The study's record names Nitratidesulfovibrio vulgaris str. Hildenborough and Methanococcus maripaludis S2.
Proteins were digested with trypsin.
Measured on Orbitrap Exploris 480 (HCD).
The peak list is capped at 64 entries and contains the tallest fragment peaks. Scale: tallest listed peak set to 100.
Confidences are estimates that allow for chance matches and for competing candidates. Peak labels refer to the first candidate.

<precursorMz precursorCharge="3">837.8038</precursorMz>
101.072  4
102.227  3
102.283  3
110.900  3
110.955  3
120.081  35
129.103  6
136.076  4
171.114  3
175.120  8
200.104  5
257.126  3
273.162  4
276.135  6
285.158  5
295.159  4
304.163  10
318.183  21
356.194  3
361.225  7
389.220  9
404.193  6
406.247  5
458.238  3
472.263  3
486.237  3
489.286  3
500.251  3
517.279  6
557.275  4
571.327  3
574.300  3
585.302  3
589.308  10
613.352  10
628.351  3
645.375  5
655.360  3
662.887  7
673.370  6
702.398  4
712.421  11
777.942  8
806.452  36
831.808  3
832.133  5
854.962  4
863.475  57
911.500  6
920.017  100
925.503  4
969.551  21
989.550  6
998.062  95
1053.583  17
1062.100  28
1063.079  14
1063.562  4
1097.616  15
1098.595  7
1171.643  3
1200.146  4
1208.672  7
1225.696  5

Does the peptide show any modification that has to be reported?
No.

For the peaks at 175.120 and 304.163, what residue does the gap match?
A difference of 129.043 is observed; it matches glutamate (E), residue mass 129.043.

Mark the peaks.
immonium Q: 101.072
immonium F: 120.081
b2: 171.114
y1: 175.120
internal-AQ: 200.104
internal-AQG: 257.126
internal-GFA: 276.135
internal-QGV: 285.158
y4(2+): 295.159
y2: 304.163
b3: 318.183
internal-AQGV: 356.194
a4: 361.225
b4: 389.220
internal-GFAQ: 404.193
a5: 489.286
b5-17: 500.251
b5: 517.279
b6-17: 557.275
b6: 574.300
y4: 589.308
y10(2+): 613.352
a7: 645.375
b7-18: 655.360
y11(2+): 662.887
b7: 673.370
y12(2+): 712.421
y13(2+): 777.942
y14(2+): 806.452
parent-17(3+): 832.133
y15-17(2+): 854.962
y15(2+): 863.475
y16-17(2+): 911.500
y16(2+): 920.017
y17(2+): 969.551
y18-17(2+): 989.550
y18(2+): 998.062
y19-17(2+): 1053.583
y19(2+): 1062.100
y20(2+): 1097.616
y10-17: 1208.672
y10: 1225.696

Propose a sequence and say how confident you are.
LGFAQGVLNGMVVPVLIVDREER
Probability correct: 0.99